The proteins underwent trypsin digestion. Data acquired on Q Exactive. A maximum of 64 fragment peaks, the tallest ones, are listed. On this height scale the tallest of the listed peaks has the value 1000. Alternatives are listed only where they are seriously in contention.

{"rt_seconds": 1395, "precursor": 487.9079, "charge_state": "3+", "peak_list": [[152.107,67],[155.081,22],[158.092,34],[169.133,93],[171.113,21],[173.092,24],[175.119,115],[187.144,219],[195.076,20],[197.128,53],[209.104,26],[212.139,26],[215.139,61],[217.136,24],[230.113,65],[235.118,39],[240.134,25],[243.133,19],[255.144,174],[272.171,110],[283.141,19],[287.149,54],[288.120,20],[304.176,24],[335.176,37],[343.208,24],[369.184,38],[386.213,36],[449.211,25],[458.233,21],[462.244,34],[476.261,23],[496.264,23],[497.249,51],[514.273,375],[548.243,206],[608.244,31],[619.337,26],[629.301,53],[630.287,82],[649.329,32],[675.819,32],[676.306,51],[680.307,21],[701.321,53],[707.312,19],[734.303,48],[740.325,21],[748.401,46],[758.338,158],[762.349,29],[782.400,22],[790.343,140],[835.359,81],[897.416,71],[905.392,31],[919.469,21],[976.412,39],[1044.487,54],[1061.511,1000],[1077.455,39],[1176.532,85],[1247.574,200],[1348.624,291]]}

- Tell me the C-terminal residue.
  Arginine (R)

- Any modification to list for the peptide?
  No, nothing to report.

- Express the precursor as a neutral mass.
  Taking the proton mass 1.00728 off the m/z and then multiplying by 3 gives 1460.702 Da.

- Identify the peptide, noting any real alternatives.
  {"LTADFREDQNPR": 0.99}

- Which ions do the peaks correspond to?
  m/z 155.081: internal-TA-H2O
m/z 158.092: y1-NH3
m/z 173.092: internal-TA
m/z 175.119: y1
m/z 187.144: a2
m/z 197.128: b2-H2O
m/z 215.139: b2
m/z 255.144: y2-NH3
m/z 272.171: y2
m/z 288.120: internal-TAD
m/z 304.176: internal-FR
m/z 369.184: y3-NH3
m/z 386.213: y3
m/z 449.211: y7-NH3^2+
m/z 496.264: y4-H2O
m/z 497.249: y4-NH3
m/z 514.273: y4
m/z 548.243: internal-DFRE
m/z 629.301: y5
m/z 740.325: y6-H2O
m/z 758.338: y6
m/z 897.416: y7-NH3
m/z 1044.487: y8-NH3
m/z 1061.511: y8
m/z 1176.532: y9
m/z 1247.574: y10
m/z 1348.624: y11

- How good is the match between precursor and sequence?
  The deviation from the calculated m/z of 487.9075 is +0.7 ppm.

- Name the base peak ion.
  At m/z 1061.511: y8, corresponding to the last 8 residues (FREDQNPR), charge 1+.

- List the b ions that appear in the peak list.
  b2.

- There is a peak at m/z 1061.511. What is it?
  The ion y8 accounts for m/z 1061.511: the last 8 residues (FREDQNPR), charge 1+.